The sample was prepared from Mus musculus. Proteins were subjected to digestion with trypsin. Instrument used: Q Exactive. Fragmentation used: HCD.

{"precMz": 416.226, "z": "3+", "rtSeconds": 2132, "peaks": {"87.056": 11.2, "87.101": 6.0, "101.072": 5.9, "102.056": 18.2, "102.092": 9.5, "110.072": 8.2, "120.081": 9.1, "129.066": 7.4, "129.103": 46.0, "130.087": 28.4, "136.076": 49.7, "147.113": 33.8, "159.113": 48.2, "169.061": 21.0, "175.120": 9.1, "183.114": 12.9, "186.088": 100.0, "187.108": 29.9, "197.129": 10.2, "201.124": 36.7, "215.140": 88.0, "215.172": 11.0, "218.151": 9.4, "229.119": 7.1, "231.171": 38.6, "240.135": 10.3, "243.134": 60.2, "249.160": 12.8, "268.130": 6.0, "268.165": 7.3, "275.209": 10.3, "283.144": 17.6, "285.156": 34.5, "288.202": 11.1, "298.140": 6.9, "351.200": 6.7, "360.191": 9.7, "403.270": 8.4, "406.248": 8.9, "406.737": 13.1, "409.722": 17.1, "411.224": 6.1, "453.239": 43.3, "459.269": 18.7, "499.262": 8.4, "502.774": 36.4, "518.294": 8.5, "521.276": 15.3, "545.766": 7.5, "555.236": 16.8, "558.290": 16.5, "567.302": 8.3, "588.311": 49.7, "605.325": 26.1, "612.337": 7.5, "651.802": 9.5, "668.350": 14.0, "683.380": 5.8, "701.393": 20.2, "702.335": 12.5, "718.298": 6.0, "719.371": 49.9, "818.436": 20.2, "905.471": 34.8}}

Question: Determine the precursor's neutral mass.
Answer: From (m/z − 1.00728) × 3 we get 1245.656 Da.

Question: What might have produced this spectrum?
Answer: LEVSVNSDQKK (confident, 99%)

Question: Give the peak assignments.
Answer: 87.056 [N immonium] | 101.072 [Q immonium] | 102.056 [E immonium] | 129.103 [y1-H2O] | 130.087 [y1-NH3] | 147.113 [y1] | 215.140 [a2] | 243.134 [b2] | 275.209 [y2] | 360.191 [y6^2] | 403.270 [y3] | 409.722 [y7^2] | 411.224 [b4-H2O] | 453.239 [y8^2] | 502.774 [y9^2] | 518.294 [y4] | 558.290 [y10-H2O^2] | 605.325 [y5] | 719.371 [y6] | 818.436 [y7] | 905.471 [y8]

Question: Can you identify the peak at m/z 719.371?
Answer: m/z 719.371: y6, the last 6 residues (NSDQKK), charge 1+.

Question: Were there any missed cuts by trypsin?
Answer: 1 altogether: after K10.